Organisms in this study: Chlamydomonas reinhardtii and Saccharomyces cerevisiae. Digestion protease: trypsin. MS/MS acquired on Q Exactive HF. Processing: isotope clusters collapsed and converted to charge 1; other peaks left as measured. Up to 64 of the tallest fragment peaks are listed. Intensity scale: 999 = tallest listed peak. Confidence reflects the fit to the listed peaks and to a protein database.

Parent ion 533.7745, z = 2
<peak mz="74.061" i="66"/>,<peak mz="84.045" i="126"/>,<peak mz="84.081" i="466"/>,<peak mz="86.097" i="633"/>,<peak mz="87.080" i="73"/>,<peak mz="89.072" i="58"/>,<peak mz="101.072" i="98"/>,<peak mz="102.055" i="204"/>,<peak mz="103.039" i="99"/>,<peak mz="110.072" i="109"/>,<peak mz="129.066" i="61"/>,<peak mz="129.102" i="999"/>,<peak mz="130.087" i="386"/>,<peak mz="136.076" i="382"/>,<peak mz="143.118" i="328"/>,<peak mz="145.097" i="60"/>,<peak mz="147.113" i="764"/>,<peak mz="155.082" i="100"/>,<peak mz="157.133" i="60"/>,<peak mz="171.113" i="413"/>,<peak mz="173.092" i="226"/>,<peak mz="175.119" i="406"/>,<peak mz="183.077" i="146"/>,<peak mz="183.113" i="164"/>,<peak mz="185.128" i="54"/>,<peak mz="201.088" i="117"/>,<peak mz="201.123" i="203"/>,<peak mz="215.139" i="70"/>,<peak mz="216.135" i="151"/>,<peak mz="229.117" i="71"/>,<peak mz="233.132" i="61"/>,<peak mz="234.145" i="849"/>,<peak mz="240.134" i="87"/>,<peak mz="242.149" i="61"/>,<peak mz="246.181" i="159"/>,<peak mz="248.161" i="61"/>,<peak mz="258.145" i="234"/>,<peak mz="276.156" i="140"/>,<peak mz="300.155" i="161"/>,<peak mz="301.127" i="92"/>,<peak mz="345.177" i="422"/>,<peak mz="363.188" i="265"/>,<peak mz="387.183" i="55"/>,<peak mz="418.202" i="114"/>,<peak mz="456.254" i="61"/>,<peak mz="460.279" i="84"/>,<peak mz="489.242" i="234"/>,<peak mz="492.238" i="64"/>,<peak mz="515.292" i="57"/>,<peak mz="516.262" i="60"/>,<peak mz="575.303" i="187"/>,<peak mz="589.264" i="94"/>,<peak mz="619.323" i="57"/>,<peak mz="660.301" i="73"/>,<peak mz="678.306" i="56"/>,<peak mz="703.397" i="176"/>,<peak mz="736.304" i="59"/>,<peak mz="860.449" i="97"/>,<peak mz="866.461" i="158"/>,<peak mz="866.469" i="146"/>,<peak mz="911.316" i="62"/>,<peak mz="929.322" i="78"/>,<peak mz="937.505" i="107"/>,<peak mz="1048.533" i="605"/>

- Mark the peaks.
  y1+ +K = 147.11 | y2+ +E = 276.16 | y4+ +AI = 460.28 | y5+ +D = 575.30 | y6+ +K = 703.40 | y7+ +Y = 866.46 | y8+ +A = 937.51 | b2+ +EA = 201.09 | b4+ +YK = 492.24 | b6+ +DA = 678.31 | y1-H2O+ = 129.10 | y1-NH3+ = 130.09 | y2-H2O+ = 258.15 | b2-H2O+ = 183.08 | b5-H2O+ = 589.26 | b6-H2O+ = 660.30 | a1+ = 102.06 | a2+ = 173.09 | int DAI = 300.16 | E-H2O immonium = 84.05 | K-NH3 immonium = 84.08 | L/I immonium = 86.10 | Y immonium = 136.08

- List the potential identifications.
  EAYKDAIEK - very strong, 99%

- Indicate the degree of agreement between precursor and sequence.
  theoretical_mz=533.7744; error=+0.2 ppm.

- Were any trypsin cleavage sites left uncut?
  1, located after K4.

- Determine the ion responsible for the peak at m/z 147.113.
  Identity of m/z 147.113: y1+ - the last residue (K), charge 1+.

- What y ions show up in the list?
  y1, y2, y4, y5, y6, y7 and y8.